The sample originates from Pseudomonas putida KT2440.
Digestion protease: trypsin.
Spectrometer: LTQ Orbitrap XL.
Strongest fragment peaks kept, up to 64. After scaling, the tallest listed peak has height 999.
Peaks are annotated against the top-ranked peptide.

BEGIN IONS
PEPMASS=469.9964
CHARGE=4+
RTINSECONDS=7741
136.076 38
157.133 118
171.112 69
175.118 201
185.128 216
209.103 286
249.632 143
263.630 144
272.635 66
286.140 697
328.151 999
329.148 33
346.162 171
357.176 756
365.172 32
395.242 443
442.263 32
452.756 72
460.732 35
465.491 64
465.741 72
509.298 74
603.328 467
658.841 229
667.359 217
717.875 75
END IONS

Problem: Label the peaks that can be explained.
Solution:
- y1, 175.118
- b2, 209.103
- b5-H2O^2+, 263.630
- b5^2+, 272.635
- b3-H2O, 328.151
- b3, 346.162
- b7^2+, 365.172
- y6^2+, 395.242
- y7^2+, 452.756
- precursor-H2O^4+, 465.491
- precursor-NH3^4+, 465.741
- y8^2+, 509.298
- y10^2+, 603.328
- y11-NH3^2+, 658.841
- y11^2+, 667.359
- y12^2+, 717.875

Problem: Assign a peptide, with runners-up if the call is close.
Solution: HAHPTQGMLDMLTIRR
Est. probability: 99%

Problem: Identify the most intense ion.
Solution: The signal at m/z 328.151 corresponds to b3-H2O, namely the first 3 residues (HAH), charge 1+ after loss of water.